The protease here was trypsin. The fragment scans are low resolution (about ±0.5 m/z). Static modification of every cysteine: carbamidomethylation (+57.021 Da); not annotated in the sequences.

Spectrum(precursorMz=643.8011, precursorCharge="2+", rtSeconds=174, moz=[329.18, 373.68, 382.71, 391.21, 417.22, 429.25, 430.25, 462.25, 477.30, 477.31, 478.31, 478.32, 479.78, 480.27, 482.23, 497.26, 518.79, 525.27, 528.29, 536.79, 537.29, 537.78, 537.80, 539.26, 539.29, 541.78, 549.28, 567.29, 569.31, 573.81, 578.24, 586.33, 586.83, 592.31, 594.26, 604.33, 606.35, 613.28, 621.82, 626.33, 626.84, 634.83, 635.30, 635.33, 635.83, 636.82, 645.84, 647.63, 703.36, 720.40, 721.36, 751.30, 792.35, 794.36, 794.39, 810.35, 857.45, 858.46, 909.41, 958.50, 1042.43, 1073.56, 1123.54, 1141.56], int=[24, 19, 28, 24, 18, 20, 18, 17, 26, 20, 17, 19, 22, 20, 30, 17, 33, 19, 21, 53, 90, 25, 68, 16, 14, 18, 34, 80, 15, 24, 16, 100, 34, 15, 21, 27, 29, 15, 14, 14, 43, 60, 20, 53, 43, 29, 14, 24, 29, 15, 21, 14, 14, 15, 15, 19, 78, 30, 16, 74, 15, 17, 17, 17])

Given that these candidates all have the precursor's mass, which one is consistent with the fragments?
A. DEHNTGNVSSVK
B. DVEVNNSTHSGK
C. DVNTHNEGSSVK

Answer: C
b and y ions matched in the spectrum: 3 for A, 3 for B and 14 for C.

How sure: secure, 99%
Ion assignments: 586.33 -> y11^2+; 567.29 -> b5; 857.45 -> y8; 958.50 -> y9; 634.83 -> parent-H2O^2+; 536.79 -> y10^2+; 549.28 -> b5-H2O; 858.46 -> y8 isotope; 606.35 -> y6; 703.36 -> y7-NH3; 477.30 -> y5; 329.18 -> b3; 479.78 -> y9^2+; 429.25 -> y8^2+; 810.35 -> b7; 430.25 -> b4; 1123.54 -> b11-NH3; 539.26 -> a5; 720.40 -> y7; 792.35 -> b7-H2O